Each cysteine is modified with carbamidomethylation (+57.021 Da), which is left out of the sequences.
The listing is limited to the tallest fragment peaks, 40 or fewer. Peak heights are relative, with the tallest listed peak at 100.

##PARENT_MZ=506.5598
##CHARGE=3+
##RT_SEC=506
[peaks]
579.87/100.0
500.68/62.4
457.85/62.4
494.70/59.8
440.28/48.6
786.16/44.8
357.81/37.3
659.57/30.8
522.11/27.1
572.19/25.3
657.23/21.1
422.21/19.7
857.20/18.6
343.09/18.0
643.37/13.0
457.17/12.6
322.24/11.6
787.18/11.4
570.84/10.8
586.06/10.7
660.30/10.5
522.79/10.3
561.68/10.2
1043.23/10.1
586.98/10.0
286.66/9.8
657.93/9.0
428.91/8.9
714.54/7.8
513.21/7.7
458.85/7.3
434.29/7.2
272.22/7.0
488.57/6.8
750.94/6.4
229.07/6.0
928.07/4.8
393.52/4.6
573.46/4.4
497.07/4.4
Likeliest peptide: QACDEAEAADGKPR (confident)
Molecular formula: C59H96N20O25S
Calculated mass: 1516.6576 Da
Precursor mass error: -0.0 ppm
Bond coverage: 9 of 13
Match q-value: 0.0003
Protein: Methionine synthase (Amuc_1961, B2UNQ8)
Residues: 145-158
Taxon: Akkermansia muciniphila
Fragment annotation: 229.07 is y4^2+ | 272.22 is y2 | 286.66 is y5^2+ | 322.24 is y6^2+ | 357.81 is y7^2+ | 393.52 is b7-H2O^2+ | 422.21 is y8^2+ | 440.28 is y12^3+ | 457.17 is y4 | 457.85 is y9^2+ | 500.68 is parent-H2O^3+ | 513.21 is y10-H2O^2+ | 522.11 is y10^2+ or b10-H2O^2+ | 570.84 is y11-H2O^2+ | 572.19 is y5 | 579.87 is y11^2+ | 586.06 is b5-H2O | 643.37 is y6 | 657.23 is b6-H2O | 659.57 is y12^2+ | 714.54 is y7 | 786.16 is b7-H2O | 787.18 is b7-H2O iso1 | 857.20 is b8-H2O | 1043.23 is y10 or b10-H2O

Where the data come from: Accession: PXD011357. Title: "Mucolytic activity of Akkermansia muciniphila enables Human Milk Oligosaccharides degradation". Sampled organism(s): Akkermansia muciniphila ATCC BAA-835. Recorded for this sample: strain: Muc T (ATCC BAA-835); material: cells; genotype: wild type; medium: basal medium with 0.5% purified mucin; time: 15 h. Cleaved with trypsin. The instrument in this experiment was LTQ Orbitrap; ions were fragmented by CID. Fragment tolerance: 0.5 m/z.